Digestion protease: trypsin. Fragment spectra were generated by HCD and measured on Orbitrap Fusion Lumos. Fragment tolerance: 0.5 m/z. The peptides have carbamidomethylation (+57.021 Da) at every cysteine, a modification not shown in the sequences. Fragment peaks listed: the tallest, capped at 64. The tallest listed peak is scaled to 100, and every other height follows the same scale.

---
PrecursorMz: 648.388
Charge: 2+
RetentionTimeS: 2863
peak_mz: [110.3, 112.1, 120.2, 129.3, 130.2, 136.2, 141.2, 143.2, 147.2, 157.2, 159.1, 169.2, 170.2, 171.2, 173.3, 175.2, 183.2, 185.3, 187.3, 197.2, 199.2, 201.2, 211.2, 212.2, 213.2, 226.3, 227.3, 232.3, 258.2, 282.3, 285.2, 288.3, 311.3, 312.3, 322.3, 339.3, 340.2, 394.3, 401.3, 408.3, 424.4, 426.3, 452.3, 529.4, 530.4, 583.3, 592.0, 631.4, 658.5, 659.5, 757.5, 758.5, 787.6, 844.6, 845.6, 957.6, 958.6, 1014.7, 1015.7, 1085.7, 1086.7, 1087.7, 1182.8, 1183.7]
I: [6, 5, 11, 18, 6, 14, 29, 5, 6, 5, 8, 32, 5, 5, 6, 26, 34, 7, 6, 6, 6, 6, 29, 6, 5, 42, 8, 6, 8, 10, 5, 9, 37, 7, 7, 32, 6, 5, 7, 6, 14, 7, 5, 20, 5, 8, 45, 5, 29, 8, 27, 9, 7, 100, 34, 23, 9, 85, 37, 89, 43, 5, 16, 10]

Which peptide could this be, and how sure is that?
LPAGLSVEQIIR
Confidence: high

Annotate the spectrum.
844.6	y(7)
1085.7	y(10)
1014.7	y(9)
592.0	y(11)^2
1086.7	y(10)+i
1015.7	y(9)+i
311.3	a(4)
183.2	a(2)
845.6	y(7)+i
339.3	b(4)
211.2	b(2)
658.5	y(5)
757.5	y(6)
175.2	y(1)
957.6	y(8)
529.4	y(4)
1182.8	y(11)
424.4	a(5)
1183.7	y(11)+i
282.3	b(3)
958.6	y(8)+i
758.5	y(6)+i
288.3	y(2)
659.5	y(5)+i
401.3	y(3)
530.4	y(4)+i
452.3	b(5)
157.2	y(1)-H2O